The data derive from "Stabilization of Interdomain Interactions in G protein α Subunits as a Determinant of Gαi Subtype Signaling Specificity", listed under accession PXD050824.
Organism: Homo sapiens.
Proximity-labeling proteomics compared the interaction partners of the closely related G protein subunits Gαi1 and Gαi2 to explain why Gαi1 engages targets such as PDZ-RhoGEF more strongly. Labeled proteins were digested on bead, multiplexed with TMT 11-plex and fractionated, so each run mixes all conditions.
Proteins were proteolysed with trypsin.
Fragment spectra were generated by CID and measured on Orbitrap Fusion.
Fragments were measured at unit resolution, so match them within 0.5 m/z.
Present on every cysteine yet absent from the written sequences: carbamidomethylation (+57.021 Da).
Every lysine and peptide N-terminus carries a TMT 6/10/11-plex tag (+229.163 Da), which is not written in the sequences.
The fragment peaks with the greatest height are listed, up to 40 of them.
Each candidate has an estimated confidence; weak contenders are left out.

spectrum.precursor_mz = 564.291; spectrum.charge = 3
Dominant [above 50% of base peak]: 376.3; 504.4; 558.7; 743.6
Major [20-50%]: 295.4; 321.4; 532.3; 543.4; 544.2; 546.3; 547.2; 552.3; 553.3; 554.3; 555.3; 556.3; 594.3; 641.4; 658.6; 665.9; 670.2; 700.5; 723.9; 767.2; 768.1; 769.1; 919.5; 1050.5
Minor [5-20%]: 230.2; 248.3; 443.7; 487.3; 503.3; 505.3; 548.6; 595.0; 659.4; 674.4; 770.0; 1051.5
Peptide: QQGMMGGMHQK
Assignment confidence: near certain
Monoisotopic mass: 1689.8519 Da
Bond coverage: 7 of 10
Order not shown by the fragments: Q1-G3
Fragment assignments:
321.4,y3++
376.3,y1
443.7,y6++
487.3,y2-NH3
504.4,y2
505.3,y2 isotope
543.4,b3
558.7,p-H2O+++
594.3,b9++
641.4,y3
658.6,b10++
674.4,b4
919.5,b7
1050.5,b8
1051.5,b8 isotope